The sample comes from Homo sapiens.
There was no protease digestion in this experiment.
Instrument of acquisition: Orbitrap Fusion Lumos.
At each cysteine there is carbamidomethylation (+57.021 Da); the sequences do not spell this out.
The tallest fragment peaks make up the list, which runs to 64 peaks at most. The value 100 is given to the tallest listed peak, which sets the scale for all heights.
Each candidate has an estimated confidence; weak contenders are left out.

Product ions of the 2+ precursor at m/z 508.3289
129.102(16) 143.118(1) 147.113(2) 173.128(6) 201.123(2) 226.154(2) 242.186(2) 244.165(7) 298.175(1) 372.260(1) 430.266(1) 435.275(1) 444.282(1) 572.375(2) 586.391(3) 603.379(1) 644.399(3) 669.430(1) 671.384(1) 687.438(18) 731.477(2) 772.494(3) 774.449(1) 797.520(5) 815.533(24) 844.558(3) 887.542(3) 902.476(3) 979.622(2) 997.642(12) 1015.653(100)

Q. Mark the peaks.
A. 147.113 [y1] | 244.165 [y2] | 372.260 [y3] | 586.391 [y5] | 687.438 [y6] | 815.533 [y7] | 201.123 [b2] | 430.266 [b4] | 644.399 [b6] | 772.494 [b7] | 435.275 [b8^2] | 129.102 [y1-H2O] | 226.154 [y2-H2O] | 669.430 [y6-H2O] | 797.520 [y7-H2O] | 173.128 [a2] | 1015.653 [precursor] | 444.282 [LKTT internal]

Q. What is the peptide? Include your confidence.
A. SLKTTLKPK
Match probability: 0.99
Not ruled out: -

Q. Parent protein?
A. SIN3-HDAC complex-associated factor (SINHCAF, Q9NP50), residues 85 to 93.

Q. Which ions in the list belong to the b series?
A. b2, b4, b6, b7 and b8.

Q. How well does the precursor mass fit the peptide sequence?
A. Calculated m/z 508.3291 implies an error of -0.5 ppm.